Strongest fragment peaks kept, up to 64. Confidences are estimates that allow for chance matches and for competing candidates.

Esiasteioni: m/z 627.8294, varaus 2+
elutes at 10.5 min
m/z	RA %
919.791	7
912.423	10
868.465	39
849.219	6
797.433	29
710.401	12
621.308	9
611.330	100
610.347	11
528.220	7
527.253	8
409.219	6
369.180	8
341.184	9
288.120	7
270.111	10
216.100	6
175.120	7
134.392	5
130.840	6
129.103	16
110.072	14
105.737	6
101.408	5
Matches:
1. EGTVASVPPQGGR (high, 99%)
Elemental formula: C52H87N17O19 | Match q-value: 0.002 | Observed mass: 1253.644 Da
Fragment ions: 175.12 y1 | 270.11 b3-H2O | 288.12 b3 | 369.18 b4-H2O | 527.25 b6-H2O | 611.33 y6 | 710.40 y7 | 797.43 y8 | 868.47 y9

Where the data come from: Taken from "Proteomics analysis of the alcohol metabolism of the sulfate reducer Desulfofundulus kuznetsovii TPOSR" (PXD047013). Taxonomy: Desulfofundulus sp. TPOSR. Recorded for this sample: strain: TPOSR (DSM 110707); genome: GCF_011393055.1; material: cells; time: mid-exponential phase. Protein digestion was performed with trypsin. Instrument: Orbitrap Exploris 480; fragmentation: HCD.